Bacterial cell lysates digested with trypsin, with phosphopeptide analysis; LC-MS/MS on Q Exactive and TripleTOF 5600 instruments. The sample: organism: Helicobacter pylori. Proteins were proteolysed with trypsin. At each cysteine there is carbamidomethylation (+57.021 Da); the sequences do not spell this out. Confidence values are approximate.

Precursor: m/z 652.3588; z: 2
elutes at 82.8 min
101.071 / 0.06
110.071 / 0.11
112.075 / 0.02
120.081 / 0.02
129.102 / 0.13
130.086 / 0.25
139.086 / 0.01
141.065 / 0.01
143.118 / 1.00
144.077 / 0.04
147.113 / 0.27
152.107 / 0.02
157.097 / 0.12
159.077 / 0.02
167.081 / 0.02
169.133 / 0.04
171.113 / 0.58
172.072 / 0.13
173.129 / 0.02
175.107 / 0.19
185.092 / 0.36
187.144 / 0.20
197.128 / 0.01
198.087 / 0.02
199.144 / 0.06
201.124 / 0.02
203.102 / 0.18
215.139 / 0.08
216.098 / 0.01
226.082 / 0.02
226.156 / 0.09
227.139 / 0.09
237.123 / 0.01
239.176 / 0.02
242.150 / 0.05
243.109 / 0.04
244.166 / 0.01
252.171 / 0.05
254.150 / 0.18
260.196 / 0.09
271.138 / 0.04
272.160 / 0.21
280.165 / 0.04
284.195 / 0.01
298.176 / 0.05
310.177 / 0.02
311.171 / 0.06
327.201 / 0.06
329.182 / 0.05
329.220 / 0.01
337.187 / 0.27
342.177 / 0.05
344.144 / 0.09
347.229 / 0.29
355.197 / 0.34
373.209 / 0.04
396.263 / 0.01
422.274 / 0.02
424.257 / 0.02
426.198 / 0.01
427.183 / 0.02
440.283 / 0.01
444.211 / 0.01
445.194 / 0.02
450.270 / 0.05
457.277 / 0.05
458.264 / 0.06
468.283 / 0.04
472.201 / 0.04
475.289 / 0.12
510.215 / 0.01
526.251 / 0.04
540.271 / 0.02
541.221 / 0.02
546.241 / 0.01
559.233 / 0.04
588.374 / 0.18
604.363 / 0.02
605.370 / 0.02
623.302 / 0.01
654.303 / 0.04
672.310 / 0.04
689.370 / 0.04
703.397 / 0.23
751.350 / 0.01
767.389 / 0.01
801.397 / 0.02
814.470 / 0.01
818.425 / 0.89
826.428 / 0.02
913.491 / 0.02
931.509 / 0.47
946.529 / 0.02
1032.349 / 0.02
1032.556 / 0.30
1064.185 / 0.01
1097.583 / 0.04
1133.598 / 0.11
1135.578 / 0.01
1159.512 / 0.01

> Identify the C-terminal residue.
Lysine, symbol K.

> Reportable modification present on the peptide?
None to report.

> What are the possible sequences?
GLTTIDDLQSLK (prob. 99%)

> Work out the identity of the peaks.
101.071 → imm. Q
129.102 → y1-18
130.086 → y1-17
143.118 → a2
147.113 → y1
171.113 → b2
173.129 → int. SL-28
175.107 → int. TT-28
185.092 → int. TT-18
187.144 → int. LT-28
197.128 → int. LT-18
198.087 → int. QS-18
201.124 → int. SL
203.102 → int. TT
215.139 → int. LT
216.098 → int. QS
242.150 → int. LQ
244.166 → a3
254.150 → b3-18
260.196 → y2
272.160 → b3
311.171 → int. LQS-18
329.182 → int. LQS
329.220 → y3-18
344.144 → int. IDD
347.229 → y3
355.197 → b4-18
373.209 → b4
444.211 → int. DLQS
445.194 → int. TIDD
457.277 → y4-18
458.264 → y4-17
468.283 → b5-18
472.201 → int. DDLQ
475.289 → y4
588.374 → y5
703.397 → y6
801.397 → y7-17
818.425 → y7
913.491 → y8-18
931.509 → y8
1032.556 → y9
1133.598 → y10

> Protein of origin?
TolC family protein (C2R92_08165, A0A2T6SKJ1, Helicobacter pylori), residues 235 to 246; it is shared, with other genes numbering 27.

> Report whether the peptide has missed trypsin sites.
Zero missed sites.

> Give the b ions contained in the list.
b2, b3 and b4.

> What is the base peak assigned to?
m/z 143.118, ion a2, the first 2 residues (GL), charge 1+, minus CO.